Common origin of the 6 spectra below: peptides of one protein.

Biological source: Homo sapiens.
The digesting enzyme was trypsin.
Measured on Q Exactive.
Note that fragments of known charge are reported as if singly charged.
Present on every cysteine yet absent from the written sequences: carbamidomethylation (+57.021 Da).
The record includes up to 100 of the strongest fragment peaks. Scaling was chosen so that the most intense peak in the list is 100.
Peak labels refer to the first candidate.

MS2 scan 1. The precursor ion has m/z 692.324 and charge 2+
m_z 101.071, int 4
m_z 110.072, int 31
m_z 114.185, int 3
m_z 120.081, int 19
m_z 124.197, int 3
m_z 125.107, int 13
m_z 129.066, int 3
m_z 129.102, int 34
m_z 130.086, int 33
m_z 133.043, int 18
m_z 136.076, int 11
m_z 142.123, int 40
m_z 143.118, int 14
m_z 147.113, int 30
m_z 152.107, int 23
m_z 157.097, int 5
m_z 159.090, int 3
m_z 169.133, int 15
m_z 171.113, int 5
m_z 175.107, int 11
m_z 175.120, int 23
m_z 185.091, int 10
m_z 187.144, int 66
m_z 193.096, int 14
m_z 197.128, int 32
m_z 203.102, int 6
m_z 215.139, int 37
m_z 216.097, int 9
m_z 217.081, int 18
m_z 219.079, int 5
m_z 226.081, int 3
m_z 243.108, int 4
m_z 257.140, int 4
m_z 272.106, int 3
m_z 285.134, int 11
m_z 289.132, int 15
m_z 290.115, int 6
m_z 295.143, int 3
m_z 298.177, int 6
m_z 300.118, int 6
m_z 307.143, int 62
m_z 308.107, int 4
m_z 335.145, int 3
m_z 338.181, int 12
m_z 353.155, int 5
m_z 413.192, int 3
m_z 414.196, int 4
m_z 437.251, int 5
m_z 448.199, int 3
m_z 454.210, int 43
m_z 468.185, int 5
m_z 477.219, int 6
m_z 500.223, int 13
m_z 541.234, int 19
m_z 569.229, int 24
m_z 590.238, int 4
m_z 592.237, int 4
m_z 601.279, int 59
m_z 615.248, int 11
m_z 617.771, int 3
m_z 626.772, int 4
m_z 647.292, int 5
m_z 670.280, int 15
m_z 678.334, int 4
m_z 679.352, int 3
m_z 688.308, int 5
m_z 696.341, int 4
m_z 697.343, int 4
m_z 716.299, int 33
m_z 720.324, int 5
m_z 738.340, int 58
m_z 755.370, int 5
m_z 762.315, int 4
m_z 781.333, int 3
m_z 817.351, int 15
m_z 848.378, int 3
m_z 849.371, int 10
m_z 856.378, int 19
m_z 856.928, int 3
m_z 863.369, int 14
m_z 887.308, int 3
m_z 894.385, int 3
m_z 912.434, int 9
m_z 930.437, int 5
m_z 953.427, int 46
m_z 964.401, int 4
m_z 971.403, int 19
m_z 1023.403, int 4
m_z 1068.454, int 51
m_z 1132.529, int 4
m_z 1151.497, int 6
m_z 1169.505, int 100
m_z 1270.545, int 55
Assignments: y1 147.113 | y2 307.143 | y3 454.210 | y4 601.279 | y5 738.340 | y7 953.427 | y7++ 477.219 | y8 1068.454 | y9 1169.505 | y10 1270.545 | b2 215.139 | b8 930.437 | y1-H2O 129.102 | y1-NH3 130.086 | y2-H2O 289.132 | y2-NH3 290.115 | y6-NH3 849.371 | y9-H2O 1151.497 | y10-H2O++ 626.772 | b2-H2O 197.128 | b3-H2O 298.177 | a2 187.144 | int. TT-CO 175.107 | int. TT-H2O 185.091 | int. TT 203.102 | int. SQ 216.097 | int. TD 217.081 | int. HF-CO 257.140 | int. HF 285.134 | int. FF 295.143 | int. FC 308.107 | int. SQH-H2O 335.145 | int. SQH 353.155 | int. QHF 413.192 | int. DSQH 468.185 | int. SQHF 500.223 | int. HFFC 592.237 | imm. Q 101.071 | imm. H 110.072 | imm. F 120.081 | imm. C(cam) 133.043
Potential peptides:
#1 LTTDSQHFFCK, 99%

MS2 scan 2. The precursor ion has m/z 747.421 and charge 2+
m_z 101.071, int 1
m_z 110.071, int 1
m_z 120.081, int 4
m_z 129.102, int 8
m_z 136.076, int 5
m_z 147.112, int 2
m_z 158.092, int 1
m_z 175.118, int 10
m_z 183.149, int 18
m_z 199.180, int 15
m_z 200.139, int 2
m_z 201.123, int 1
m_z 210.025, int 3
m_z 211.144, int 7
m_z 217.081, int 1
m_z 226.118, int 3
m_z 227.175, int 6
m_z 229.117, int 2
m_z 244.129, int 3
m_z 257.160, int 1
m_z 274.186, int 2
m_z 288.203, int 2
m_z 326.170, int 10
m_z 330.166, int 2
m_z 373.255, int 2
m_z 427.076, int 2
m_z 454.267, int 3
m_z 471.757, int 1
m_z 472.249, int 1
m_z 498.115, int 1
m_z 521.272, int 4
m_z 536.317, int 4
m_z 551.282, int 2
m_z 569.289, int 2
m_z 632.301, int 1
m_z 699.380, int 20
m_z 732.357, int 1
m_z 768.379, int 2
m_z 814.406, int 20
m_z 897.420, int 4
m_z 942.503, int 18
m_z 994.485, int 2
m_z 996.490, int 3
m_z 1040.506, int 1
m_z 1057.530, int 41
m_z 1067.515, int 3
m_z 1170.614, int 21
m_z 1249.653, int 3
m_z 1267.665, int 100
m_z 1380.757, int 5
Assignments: y1 175.118 | y2 274.186 | y3 373.255 | y4 536.317 | y5 699.380 | y6 814.406 | y7 942.503 | y7++ 471.757 | y8 1057.530 | y9 1170.614 | y10 1267.665 | y11 1380.757 | b2 227.175 | y1-NH3 158.092 | y2-NH3 257.160 | y8-NH3 1040.506 | y10-H2O 1249.653 | a2 199.180 | int. LP-CO 183.149 | int. LD-CO 201.123 | int. LP 211.144 | int. LD 229.117 | int. DK 244.129 | int. PLD 326.170 | int. PLDK 454.267 | int. PLDKD 569.289 | int. PLDKDY 732.357 | imm. Y 136.076
Potential peptides:
#1 LLPLDKDYYVVR, 99%

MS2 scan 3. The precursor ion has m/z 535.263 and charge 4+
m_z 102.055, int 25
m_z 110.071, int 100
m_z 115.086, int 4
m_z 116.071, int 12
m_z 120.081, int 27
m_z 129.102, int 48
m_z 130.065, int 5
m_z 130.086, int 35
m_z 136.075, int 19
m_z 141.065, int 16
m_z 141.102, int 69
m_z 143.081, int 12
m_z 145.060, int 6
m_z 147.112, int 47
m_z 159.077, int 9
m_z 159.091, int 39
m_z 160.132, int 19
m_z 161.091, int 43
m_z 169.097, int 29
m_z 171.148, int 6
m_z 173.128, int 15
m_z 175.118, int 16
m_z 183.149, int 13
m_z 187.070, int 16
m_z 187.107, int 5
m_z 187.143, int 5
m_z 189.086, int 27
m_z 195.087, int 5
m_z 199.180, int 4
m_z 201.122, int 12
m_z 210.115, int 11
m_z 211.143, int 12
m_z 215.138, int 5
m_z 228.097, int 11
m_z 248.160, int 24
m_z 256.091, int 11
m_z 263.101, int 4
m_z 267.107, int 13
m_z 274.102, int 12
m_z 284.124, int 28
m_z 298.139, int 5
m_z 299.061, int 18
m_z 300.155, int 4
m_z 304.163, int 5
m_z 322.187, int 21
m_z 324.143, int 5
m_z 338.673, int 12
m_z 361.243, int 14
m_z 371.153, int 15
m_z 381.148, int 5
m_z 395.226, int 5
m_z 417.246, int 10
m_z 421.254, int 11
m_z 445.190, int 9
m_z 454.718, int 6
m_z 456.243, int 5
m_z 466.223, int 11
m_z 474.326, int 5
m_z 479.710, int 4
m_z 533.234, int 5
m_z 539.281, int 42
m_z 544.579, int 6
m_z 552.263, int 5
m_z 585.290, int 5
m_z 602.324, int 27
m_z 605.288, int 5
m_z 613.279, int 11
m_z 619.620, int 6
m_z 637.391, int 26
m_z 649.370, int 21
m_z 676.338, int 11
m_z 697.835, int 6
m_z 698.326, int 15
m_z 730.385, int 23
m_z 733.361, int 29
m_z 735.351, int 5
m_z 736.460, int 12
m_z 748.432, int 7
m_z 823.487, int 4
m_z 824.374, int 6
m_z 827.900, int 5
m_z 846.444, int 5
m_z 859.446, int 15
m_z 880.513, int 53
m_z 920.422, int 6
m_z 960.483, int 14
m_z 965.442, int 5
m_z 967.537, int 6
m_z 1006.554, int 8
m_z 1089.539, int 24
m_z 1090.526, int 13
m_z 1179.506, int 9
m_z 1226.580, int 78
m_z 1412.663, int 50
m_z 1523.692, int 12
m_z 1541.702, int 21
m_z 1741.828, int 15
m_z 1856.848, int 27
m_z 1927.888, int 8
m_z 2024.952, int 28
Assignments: y1 147.112 | y2 248.160 | y3 395.226 | y5 539.281 | y6 676.338 | y6++ 338.673 | y7 733.361 | y8 846.444 | y9 960.483 | y10 1089.539 | y11 1226.580 | y12 1412.663 | y13 1541.702 | y14++ 827.900 | y14+++ 552.263 | y15 1741.828 | y16 1856.848 | y16+++ 619.620 | y17 1927.888 | y18 2024.952 | b2 211.143 | y1-H2O 129.102 | y1-NH3 130.086 | y2-NH3++ 116.071 | y11-NH3++ 605.288 | y12-H2O++ 697.835 | y12-NH3++ 698.326 | y13-H2O 1523.692 | y16-NH3++ 920.422 | b5-H2O 466.223 | a2 183.149 | int. PA-CO 141.102 | int. GS 145.060 | int. AD-CO 159.077 | int. PA 169.097 | int. SL-CO 173.128 | int. AD 187.070 | int. GH 195.087 | int. SL 201.122 | int. ADS-H2O 256.091 | int. HE 267.107 | int. ADS 274.102 | int. PAD 284.124 | int. WH 324.143 | int. PADS 371.153 | int. HEN 381.148 | int. DSLE 445.190 | int. PADSLE 613.279 | imm. E 102.055 | imm. H 110.071 | imm. F 120.081 | imm. W 159.091
Potential peptides:
#1 IPADSLEWHENLGHGSFTK, 99%

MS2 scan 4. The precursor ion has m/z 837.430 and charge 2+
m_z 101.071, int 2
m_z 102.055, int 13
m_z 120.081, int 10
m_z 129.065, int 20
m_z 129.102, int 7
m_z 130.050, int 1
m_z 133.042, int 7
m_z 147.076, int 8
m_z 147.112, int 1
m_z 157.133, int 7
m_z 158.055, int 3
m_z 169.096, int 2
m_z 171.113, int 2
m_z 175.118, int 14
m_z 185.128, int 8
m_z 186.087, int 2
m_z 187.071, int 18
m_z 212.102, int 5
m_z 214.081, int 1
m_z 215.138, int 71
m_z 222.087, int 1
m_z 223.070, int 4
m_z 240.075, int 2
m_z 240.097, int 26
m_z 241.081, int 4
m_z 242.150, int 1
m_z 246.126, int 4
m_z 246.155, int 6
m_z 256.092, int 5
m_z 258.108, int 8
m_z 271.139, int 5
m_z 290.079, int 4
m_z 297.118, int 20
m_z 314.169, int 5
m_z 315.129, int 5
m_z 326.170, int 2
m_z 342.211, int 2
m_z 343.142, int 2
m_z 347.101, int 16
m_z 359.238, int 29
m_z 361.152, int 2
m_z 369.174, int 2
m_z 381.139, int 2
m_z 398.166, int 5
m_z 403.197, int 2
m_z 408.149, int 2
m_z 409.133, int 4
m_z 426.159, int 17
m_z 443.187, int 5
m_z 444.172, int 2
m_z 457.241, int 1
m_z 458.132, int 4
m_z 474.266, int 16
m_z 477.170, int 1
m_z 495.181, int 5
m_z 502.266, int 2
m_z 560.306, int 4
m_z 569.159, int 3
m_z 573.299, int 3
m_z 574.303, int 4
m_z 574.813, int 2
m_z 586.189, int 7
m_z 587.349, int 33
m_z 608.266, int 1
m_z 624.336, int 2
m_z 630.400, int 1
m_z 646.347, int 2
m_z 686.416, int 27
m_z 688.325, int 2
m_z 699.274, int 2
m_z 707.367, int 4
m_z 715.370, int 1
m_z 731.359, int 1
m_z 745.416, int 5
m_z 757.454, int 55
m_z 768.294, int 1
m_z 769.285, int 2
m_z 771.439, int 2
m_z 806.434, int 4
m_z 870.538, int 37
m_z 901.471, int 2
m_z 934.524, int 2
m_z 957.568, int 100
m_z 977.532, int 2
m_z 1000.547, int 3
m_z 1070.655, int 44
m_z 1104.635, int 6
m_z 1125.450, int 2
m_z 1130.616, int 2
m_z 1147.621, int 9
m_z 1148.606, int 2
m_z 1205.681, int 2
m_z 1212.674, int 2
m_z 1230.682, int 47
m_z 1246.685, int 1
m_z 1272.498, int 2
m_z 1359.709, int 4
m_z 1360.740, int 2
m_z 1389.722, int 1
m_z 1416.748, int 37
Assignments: y1 175.118 | y2 246.155 | y3 359.238 | y4 474.266 | y5 587.349 | y6 686.416 | y7 757.454 | y8 870.538 | y9 957.568 | y10 1070.655 | y11 1230.682 | y13 1416.748 | b2 258.108 | b3 315.129 | b4 444.172 | y3-NH3 342.211 | y4-NH3 457.241 | y11-H2O 1212.674 | b2-H2O 240.097 | b2-NH3 241.081 | b3-H2O 297.118 | b4-H2O 426.159 | b5-H2O 586.189 | b6-H2O 699.274 | a1 102.055 | int. LA-CO 157.133 | int. AV 171.113 | int. LA 185.128 | int. QG 186.087 | int. GE 187.071 | int. EC 290.079 | int. CLS-H2O 343.142 | int. GEC 347.101 | int. CLS 361.152 | imm. Q 101.071 | imm. C(cam) 133.042
Potential peptides:
#1 EQGECLSLAVLDLAR, 99%

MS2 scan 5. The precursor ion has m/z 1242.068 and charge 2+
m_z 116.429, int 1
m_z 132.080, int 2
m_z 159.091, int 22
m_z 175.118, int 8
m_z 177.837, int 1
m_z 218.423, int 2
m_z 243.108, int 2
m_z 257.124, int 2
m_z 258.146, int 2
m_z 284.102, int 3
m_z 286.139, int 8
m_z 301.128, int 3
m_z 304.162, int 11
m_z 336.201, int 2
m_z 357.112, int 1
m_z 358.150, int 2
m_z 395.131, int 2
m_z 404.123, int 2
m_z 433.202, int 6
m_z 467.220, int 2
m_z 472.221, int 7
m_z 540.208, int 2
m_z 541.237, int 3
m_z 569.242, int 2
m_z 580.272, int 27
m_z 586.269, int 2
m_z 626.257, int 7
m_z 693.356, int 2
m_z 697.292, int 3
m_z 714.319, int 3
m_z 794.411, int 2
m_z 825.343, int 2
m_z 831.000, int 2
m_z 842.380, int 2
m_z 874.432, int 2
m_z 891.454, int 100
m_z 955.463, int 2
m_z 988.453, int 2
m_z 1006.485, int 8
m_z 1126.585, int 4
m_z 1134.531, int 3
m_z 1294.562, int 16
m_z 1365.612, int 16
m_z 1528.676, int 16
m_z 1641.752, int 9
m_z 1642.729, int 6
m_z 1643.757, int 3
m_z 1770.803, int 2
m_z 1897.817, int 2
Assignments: y1 175.118 | y2 304.162 | y3 433.202 | y4 580.272 | y5 693.356 | y6 794.411 | y7 891.454 | y8 1006.485 | y9 1134.531 | y10 1294.562 | y11 1365.612 | y12 1528.676 | y13 1641.752 | b3 286.139 | b4 472.221 | b5 586.269 | b7 714.319 | b8 842.380 | b9 955.463 | y7-NH3 874.432 | b5-NH3 569.242 | b6-NH3 626.257 | b7-NH3 697.292 | b8-NH3 825.343 | a3 258.146 | int. NGA 243.108 | int. GAQ 257.124 | int. WN 301.128 | int. WNG 358.150 | int. CQD 404.123 | imm. W 159.091
Potential peptides:
#1 DGLWNGAQLYACQDPTIFEER, 99%

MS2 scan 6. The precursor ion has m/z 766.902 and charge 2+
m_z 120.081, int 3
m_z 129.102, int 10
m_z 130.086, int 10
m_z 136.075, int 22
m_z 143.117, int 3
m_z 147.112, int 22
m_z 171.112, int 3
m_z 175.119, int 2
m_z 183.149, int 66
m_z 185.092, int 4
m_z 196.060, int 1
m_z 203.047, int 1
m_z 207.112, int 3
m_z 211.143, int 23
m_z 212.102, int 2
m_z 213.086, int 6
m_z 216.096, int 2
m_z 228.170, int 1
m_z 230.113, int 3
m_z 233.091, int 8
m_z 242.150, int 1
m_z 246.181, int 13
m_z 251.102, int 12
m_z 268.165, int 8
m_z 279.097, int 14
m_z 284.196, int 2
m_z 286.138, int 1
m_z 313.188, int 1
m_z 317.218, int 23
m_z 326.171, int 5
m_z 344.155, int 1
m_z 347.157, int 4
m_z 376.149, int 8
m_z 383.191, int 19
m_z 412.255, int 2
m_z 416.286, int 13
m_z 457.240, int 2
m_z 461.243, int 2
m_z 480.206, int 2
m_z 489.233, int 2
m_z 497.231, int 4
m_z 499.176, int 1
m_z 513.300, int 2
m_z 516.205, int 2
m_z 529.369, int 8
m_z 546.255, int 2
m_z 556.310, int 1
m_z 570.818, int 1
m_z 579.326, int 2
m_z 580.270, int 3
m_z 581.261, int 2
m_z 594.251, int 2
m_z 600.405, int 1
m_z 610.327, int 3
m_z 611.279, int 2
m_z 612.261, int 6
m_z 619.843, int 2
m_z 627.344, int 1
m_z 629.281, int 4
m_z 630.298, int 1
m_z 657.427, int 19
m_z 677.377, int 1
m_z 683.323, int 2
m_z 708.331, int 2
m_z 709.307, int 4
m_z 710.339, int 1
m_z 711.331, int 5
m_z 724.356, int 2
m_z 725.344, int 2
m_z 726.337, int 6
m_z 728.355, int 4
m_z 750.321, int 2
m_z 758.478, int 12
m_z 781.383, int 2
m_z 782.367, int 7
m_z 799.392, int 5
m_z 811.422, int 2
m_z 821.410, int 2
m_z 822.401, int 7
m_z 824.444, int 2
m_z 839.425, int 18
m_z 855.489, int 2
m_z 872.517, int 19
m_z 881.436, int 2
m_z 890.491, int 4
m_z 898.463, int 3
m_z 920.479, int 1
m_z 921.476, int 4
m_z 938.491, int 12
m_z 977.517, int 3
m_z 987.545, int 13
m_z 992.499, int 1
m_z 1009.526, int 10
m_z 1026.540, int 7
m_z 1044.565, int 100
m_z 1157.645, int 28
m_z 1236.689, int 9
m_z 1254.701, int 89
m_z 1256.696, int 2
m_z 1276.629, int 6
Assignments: y1 147.112 | y2 246.181 | y3 317.218 | y4 416.286 | y5 529.369 | y6 600.405 | y7 657.427 | y8 758.478 | y9 872.517 | y10 987.545 | y11 1044.565 | y12 1157.645 | y12++ 579.326 | y13 1254.701 | b2 279.097 | b3 376.149 | b4 489.233 | b5 546.255 | y1-H2O 129.102 | y1-NH3 130.086 | y2-H2O 228.170 | y9-NH3 855.489 | y12-NH3++ 570.818 | y13-H2O 1236.689 | a2 251.102 | int. LG-CO 143.117 | int. LG 171.112 | int. PL-CO 183.149 | int. DP-CO 185.092 | int. PL 211.143 | int. TGA-H2O 212.102 | int. DP 213.086 | int. NT 216.096 | int. TGA 230.113 | int. GAL 242.150 | int. PLG 268.165 | int. ALV 284.196 | int. LGD 286.138 | int. DPL 326.171 | int. NTGA 344.155 | int. DPLG 383.191 | int. PLGDN 497.231 | imm. Y 136.075
Potential peptides:
#1 YDPLGDNTGALVAVK, 99%

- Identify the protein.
  Tyrosine-protein kinase JAK3 (JAK3, P52333).

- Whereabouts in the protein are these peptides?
  EQGECLSLAVLDLAR (158-172), LTTDSQHFFCK (351-361), IPADSLEWHENLGHGSFTK (516-534), DGLWNGAQLYACQDPTIFEER (800-820), YDPLGDNTGALVAVK (841-855), LLPLDKDYYVVR (973-984).

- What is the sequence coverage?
  The sequence coverage is 93 of 1124 residues, equal to 8%.